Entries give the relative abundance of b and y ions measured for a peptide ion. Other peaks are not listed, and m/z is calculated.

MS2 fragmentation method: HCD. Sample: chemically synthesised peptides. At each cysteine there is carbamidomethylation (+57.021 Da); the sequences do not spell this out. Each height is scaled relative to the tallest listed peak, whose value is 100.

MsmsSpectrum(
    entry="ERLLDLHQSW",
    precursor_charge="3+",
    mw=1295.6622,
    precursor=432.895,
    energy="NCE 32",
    data=[(205.10, 23.9, "y1"), (286.15, 13.2, "b2"), (399.24, 15.1, "b3"), (439.25, 14.9, "b7^2"), (503.28, 17.0, "b8^2"), (512.32, 4.9, "b4"), (546.79, 4.4, "b9^2"), (627.35, 100.0, "b5"), (740.43, 48.5, "b6"), (877.49, 20.5, "b7")]
)

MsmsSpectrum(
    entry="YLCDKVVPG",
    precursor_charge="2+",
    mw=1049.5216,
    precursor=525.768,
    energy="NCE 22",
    data=[(173.09, 100.0, "y2"), (250.17, 1.6, "y5^2"), (272.16, 3.2, "y3"), (277.15, 11.1, "b2"), (387.69, 2.1, "y7^2"), (390.19, 0.5, "b6^2"), (437.19, 2.7, "b3"), (439.73, 2.8, "b7^2"), (444.24, 2.0, "y8^2"), (488.25, 2.9, "b8^2"), (499.32, 0.4, "y5"), (552.21, 1.1, "b4"), (614.35, 3.4, "y6"), (680.31, 1.9, "b5"), (774.38, 23.6, "y7"), (779.38, 9.4, "b6"), (878.44, 95.7, "b7"), (887.47, 1.9, "y8")]
)

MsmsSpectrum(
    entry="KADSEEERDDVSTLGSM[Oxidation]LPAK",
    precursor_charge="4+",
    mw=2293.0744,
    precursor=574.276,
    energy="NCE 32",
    data=[(147.11, 9.9, "y1"), (200.14, 3.4, "b2"), (218.15, 3.9, "y2"), (288.16, 1.7, "y5^2"), (315.17, 5.1, "b3"), (315.20, 40.2, "y3"), (331.68, 3.6, "y6^2"), (360.19, 3.8, "y7^2"), (416.73, 7.3, "y8^2"), (428.29, 11.2, "y4"), (530.73, 2.3, "b9^2"), (531.24, 2.8, "b5"), (575.32, 8.3, "y5"), (588.24, 57.1, "b10^2"), (637.78, 31.3, "b11^2"), (660.28, 3.1, "b6"), (662.35, 16.4, "y6"), (681.29, 28.8, "b12^2"), (719.38, 100.0, "y7"), (731.82, 45.1, "b13^2"), (788.36, 2.5, "b14^2"), (816.87, 1.8, "b15^2"), (832.46, 11.0, "y8"), (933.51, 3.1, "y9"), (1175.48, 1.9, "b10")]
)

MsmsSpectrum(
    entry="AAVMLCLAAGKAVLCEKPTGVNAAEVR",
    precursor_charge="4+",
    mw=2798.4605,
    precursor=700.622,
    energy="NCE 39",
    data=[(143.08, 18.2, "b2"), (175.12, 23.0, "y1"), (242.15, 28.7, "b3"), (274.19, 22.2, "y2"), (373.19, 6.6, "b4"), (403.23, 2.5, "y3"), (474.27, 10.8, "y4"), (507.27, 9.7, "y10^2"), (545.30, 7.7, "y5"), (571.32, 7.8, "y11^2"), (596.32, 2.6, "b17^3"), (659.35, 13.3, "y6"), (681.03, 2.6, "y20^3"), (715.86, 7.2, "y13^2"), (759.39, 2.7, "b7"), (772.07, 3.8, "y22^3"), (772.40, 6.8, "y14^2"), (809.77, 6.2, "y23^3"), (815.44, 14.7, "y8"), (821.93, 4.1, "y15^2"), (853.45, 3.8, "y24^3"), (857.45, 9.6, "y16^2"), (886.47, 4.0, "y25^3"), (916.48, 14.4, "y9"), (921.50, 3.3, "y17^2"), (950.01, 11.4, "y18^2"), (985.53, 15.3, "y19^2"), (1013.54, 100.0, "y10"), (1021.05, 15.5, "y20^2"), (1077.59, 10.1, "y21^2"), (1141.63, 11.1, "y11"), (1157.60, 4.4, "y22^2"), (1270.68, 7.4, "y12"), (1430.71, 12.3, "y13"), (1543.79, 10.0, "y14"), (1642.86, 2.6, "y15"), (1713.90, 2.3, "y16")]
)

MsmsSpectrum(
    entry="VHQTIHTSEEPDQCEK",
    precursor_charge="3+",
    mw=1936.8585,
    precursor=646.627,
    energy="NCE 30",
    data=[(147.11, 9.0, "y1"), (237.13, 100.0, "b2"), (358.70, 26.5, "b6^2"), (365.19, 14.3, "b3"), (388.67, 21.6, "y6^2"), (409.22, 32.3, "b7^2"), (436.19, 7.4, "y3"), (452.74, 7.1, "b8^2"), (517.26, 18.9, "b9^2"), (564.24, 18.6, "y4"), (579.32, 7.7, "b5"), (581.78, 46.1, "b10^2"), (611.75, 6.1, "y10^2"), (679.27, 5.2, "y5"), (680.28, 20.8, "y11^2"), (687.82, 11.2, "b12^2"), (716.38, 11.4, "b6"), (751.85, 6.1, "b13^2"), (776.32, 74.5, "y6"), (787.34, 17.3, "y13^2"), (851.37, 83.1, "y14^2"), (905.37, 14.0, "y7"), (919.90, 12.3, "y15^2"), (1034.41, 12.4, "y8"), (1121.44, 30.0, "y9"), (1222.49, 18.8, "y10")]
)

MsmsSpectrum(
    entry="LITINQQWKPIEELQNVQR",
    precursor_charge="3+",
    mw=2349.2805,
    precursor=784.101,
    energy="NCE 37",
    data=[(175.12, 12.0, "y1"), (227.18, 35.7, "b2"), (303.18, 6.9, "y2"), (328.22, 16.4, "b3"), (402.25, 5.5, "y3"), (441.31, 0.7, "b4"), (516.29, 12.6, "y4"), (555.35, 0.8, "b5"), (613.33, 3.0, "y10^2"), (644.35, 15.6, "y5"), (677.38, 5.5, "y11^2"), (683.41, 1.1, "b6"), (757.43, 15.2, "y6"), (770.42, 0.6, "y12^2"), (811.47, 0.7, "b7"), (834.45, 0.6, "y13^2"), (886.47, 14.1, "y7"), (898.48, 0.5, "y14^2"), (955.50, 3.6, "y15^2"), (1012.04, 0.9, "y16^2"), (1015.52, 17.2, "y8"), (1062.56, 4.2, "y17^2"), (1119.11, 0.4, "y18^2"), (1128.60, 6.7, "y9"), (1225.65, 100.0, "y10"), (1353.75, 16.1, "y11"), (1539.83, 9.7, "y12"), (1667.89, 1.7, "y13"), (1909.99, 0.3, "y15")]
)

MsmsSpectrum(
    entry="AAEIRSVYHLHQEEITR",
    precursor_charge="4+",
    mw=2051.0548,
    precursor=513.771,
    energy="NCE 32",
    data=[(143.08, 19.5, "b2"), (175.12, 9.4, "y1"), (195.13, 0.6, "y3^2"), (272.12, 1.1, "b3"), (276.17, 8.3, "y2"), (388.20, 3.8, "y6^2"), (388.20, 3.8, "y9^3"), (389.25, 13.5, "y3"), (442.56, 1.0, "y10^3"), (456.73, 39.1, "y7^2"), (469.25, 1.0, "b12^3"), (512.26, 2.9, "b13^3"), (513.27, 14.8, "y8^2"), (518.29, 17.1, "y4"), (556.63, 4.1, "y13^3"), (570.81, 1.1, "b10^2"), (581.80, 12.1, "y9^2"), (594.32, 38.8, "y14^3"), (626.65, 0.8, "b16^3"), (628.34, 3.5, "b6"), (637.33, 100.0, "y15^3"), (639.34, 6.6, "b11^2"), (647.34, 24.8, "y5"), (661.01, 99.4, "y16^3"), (663.33, 7.5, "y10^2"), (703.37, 1.9, "b12^2"), (727.41, 5.5, "b7"), (756.38, 6.0, "y12^2"), (767.89, 1.9, "b13^2"), (775.39, 37.2, "y6"), (832.41, 1.0, "b14^2"), (890.47, 6.0, "b8"), (912.45, 27.7, "y7"), (1025.54, 6.5, "y8"), (1027.53, 2.4, "b9"), (1140.62, 3.6, "b10")]
)

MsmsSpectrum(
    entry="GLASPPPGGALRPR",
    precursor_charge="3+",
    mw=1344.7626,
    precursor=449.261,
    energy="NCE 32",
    data=[(171.11, 31.0, "b2"), (175.12, 1.9, "y1"), (242.15, 10.8, "b3"), (272.17, 2.5, "y2"), (329.18, 3.8, "b4"), (363.72, 1.8, "y7^2"), (412.25, 47.5, "y8^2"), (426.23, 0.5, "b5"), (428.27, 0.3, "y3"), (460.77, 100.0, "y9^2"), (509.30, 68.5, "y10^2"), (537.81, 0.9, "b12^2"), (541.36, 0.5, "y4"), (552.82, 24.5, "y11^2"), (588.34, 19.1, "y12^2"), (612.39, 0.3, "y5"), (669.42, 0.7, "y6"), (726.44, 2.6, "y7"), (823.49, 20.2, "y8"), (920.54, 11.4, "y9"), (1017.60, 0.5, "y10")]
)

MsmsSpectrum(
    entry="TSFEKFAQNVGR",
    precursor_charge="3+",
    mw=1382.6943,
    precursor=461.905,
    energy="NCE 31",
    data=[(175.12, 10.5, "y1"), (189.09, 27.5, "b2"), (232.14, 27.1, "y2"), (331.21, 19.2, "y3"), (336.16, 0.7, "b3"), (445.25, 39.2, "y4"), (460.26, 43.7, "y8^2"), (465.20, 1.0, "b4"), (524.78, 16.1, "y9^2"), (573.31, 31.2, "y5"), (593.29, 1.0, "b5"), (598.31, 30.1, "y10^2"), (641.83, 19.3, "y11^2"), (644.35, 78.2, "y6"), (740.36, 1.4, "b6"), (791.42, 100.0, "y7"), (811.40, 1.6, "b7"), (919.51, 28.1, "y8"), (1048.55, 7.8, "y9")]
)